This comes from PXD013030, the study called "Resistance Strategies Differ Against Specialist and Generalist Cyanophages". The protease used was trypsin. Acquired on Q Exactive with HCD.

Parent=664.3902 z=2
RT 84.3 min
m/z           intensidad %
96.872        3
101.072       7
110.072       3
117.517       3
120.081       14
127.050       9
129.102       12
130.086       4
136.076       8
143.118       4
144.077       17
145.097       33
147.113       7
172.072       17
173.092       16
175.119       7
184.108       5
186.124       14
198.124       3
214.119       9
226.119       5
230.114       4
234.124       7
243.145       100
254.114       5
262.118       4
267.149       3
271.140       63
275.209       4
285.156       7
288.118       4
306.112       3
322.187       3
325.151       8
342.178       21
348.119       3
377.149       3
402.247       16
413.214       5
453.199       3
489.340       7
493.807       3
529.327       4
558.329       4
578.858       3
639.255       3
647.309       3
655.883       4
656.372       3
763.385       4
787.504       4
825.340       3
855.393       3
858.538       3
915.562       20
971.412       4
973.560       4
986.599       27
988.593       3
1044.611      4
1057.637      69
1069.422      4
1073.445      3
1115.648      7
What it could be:
* (cam)-NVAAGANAITLKK, fair, 75%
Annotated peaks:
a2 243.145
y11 1057.637
b2 271.140
y10 986.599
b3 342.178
y9 915.562
a1 144.077
b1 172.072
y1-H2O 129.102
b3-NH3 325.151
y1 147.113
y4 489.340
b4 413.214
b2-NH3 254.114
y11^2+ 529.327
y7 787.504
y1-NH3 130.086
y2 275.209
y10^2+ 493.807
y8 858.538
y12^2+ 578.858